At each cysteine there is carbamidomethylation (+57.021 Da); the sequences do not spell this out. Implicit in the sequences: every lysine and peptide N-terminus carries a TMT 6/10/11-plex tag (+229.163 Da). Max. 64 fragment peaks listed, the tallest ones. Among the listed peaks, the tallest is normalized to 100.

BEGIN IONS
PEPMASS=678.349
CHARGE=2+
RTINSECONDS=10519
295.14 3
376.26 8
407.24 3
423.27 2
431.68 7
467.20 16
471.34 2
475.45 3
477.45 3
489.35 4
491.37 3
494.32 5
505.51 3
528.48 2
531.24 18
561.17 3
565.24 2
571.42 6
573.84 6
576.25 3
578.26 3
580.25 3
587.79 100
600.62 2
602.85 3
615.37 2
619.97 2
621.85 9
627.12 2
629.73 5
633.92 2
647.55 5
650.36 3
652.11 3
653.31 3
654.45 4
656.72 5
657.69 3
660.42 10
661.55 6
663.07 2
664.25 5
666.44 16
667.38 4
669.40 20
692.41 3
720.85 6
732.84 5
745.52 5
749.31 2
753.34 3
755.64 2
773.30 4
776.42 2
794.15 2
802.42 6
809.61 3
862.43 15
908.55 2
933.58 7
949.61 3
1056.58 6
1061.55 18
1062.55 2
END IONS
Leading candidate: EAMMGLAQLY [about even, 60%] or EAMMGLAQIY [about even, 40%]
Leucine and isoleucine cannot be told apart here.
Neutral mass: 1354.683 Da
Peak identities for the leading candidate: 295.14 (y2); 423.27 (y3); 494.32 (y4); 692.41 (b4); 749.31 (b5); 862.43 (b6); 933.58 (b7); 1061.55 (b8); 669.40 (parent-H2O++); 1062.55 (b8 isotope)

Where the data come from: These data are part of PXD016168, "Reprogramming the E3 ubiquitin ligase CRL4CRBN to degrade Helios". The sample under study is from Homo sapiens. Enzymatic digestion was performed using trypsin. Which instrument and fragmentation? Orbitrap Fusion Lumos and CID. Low-resolution MS/MS; allow 0.5 m/z on fragment masses.